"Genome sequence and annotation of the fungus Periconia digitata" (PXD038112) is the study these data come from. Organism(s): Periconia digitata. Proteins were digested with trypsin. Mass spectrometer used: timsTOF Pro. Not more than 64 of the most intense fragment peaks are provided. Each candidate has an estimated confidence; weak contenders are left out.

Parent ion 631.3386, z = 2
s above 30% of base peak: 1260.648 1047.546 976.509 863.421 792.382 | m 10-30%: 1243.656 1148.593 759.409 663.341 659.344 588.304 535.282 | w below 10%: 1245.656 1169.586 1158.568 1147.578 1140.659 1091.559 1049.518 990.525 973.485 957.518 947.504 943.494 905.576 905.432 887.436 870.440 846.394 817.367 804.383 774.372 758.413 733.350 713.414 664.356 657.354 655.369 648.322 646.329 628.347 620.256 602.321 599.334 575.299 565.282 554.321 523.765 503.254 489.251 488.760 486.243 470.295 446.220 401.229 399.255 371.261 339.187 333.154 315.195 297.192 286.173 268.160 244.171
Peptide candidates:
- LTALAEQGYAPK: firm
PTMs: none
Formula: C57H92N14O18
Bond coverage: 8 of 11
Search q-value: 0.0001
Observed mass: 1260.663 Da
Termini: one end was not made by the enzyme
Residues the ladder does not order: G8-Y9, A10-K12
Fragment matches: 268.160 -> b3-H2O; 286.173 -> b3; 297.192 -> y3-H2O; 315.195 -> y3; 371.261 -> a4; 399.255 -> b4; 470.295 -> b5; 488.760 -> y9++; 535.282 -> y5; 599.334 -> b6; 646.329 -> y6-NH3; 663.341 -> y6; 774.372 -> y7-H2O; 792.382 -> y7; 846.394 -> y8-NH3; 863.421 -> y8; 976.509 -> y9; 1047.546 -> y10; 1148.593 -> y11